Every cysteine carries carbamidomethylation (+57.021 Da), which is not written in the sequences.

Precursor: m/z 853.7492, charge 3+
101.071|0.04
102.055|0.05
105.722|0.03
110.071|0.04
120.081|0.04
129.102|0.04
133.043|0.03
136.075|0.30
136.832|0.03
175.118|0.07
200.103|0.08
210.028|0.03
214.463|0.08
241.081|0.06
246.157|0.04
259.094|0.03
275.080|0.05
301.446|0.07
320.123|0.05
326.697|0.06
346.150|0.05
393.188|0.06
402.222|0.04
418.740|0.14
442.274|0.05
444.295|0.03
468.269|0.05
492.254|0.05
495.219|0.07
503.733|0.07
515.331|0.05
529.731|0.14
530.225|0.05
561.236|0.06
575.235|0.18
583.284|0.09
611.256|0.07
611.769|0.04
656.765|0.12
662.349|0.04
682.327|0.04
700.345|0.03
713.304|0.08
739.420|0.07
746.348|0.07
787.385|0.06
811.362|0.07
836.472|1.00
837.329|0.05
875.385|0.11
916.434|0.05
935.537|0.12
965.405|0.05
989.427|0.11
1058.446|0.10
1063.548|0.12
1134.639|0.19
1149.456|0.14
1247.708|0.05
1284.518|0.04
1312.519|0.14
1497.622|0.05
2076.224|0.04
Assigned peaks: immonium Q = 101.071, immonium E = 102.055, immonium H = 110.071, immonium C(cam) = 133.043, immonium Y = 136.075, y1 = 175.118, AQ internal = 200.103, y2 = 246.157, NC internal = 275.080, y6++ = 326.697, PSHA internal = 393.188, y8++ = 418.740, y4 = 444.295, y9++ = 468.269, PSHAV internal = 492.254, b8++ = 495.219, y5 = 515.331, b9++ = 575.235, b5 = 583.284, b10++ = 656.765, b11++ = 713.304, y7 = 739.420, b6 = 746.348, y8 = 836.472, b7 = 875.385, y9 = 935.537, b8 = 989.427, y11 = 1134.639, b9 = 1149.456, y12 = 1247.708, b10 = 1312.519
Match: RPVDDYENCYLAQVPSHAVVAR (0.99)
PTMs: only the fixed ones
Calculated mass: 2558.2336 Da
Mass error: -3.1 ppm
Matched intensity: 67%
Bond coverage: 15 of 21
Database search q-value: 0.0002
Neutral mass: 2558.226 Da
Order not shown by the fragments: R1-D5, A12-Q13

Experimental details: Sample from Sus scrofa domesticus. Digestion of the proteins employed trypsin. Mass spectrometer Q Exactive HF, fragmentation HCD.